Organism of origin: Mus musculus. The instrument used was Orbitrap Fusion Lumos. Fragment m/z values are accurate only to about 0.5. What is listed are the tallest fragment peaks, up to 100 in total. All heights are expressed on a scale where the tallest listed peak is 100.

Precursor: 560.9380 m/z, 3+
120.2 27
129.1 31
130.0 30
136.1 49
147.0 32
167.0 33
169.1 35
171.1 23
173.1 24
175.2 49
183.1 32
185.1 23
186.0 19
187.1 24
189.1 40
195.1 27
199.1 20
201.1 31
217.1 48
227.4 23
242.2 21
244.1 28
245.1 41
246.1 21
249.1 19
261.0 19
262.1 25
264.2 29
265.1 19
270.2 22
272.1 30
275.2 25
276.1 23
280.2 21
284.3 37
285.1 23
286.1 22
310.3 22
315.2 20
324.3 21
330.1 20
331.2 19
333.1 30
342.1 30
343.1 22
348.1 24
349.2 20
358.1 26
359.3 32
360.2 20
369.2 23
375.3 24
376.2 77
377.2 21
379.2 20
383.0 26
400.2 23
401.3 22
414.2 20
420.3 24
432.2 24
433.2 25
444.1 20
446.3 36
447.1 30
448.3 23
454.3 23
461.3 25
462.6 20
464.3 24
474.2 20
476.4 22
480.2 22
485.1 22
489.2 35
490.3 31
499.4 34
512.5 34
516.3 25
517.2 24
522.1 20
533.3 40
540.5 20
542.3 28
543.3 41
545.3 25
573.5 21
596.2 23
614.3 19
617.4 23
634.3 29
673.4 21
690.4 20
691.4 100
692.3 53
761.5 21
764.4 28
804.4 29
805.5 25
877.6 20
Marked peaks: 175.2 y1 +R, 262.1 y2 +S, 359.3 y3 +P, 446.3 y4 +S, 533.3 y5 +S, 634.3 y6 +T, 691.4 y7 +G, 804.4 y8 +I, 543.3 y11++ +PLA, 315.2 b2 +FS(ph), 596.2 b5 +SPP, 244.1 y2-H2O, 516.3 y5-NH3, 617.4 y6-NH3, 673.4 y7-H2O, 692.3 y7 isotope
Leading candidate: FS(ph)SPPPLAIGTSSPSR, 0.55 or FSS(ph)PPPLAIGTSSPSR, 0.45
The site of the modification is ambiguous.
From protein: Ras-specific guanine nucleotide-releasing factor 1 (Rasgrf1, P27671); Organism: Mus musculus; Precursor neutral mass: 1679.792 Da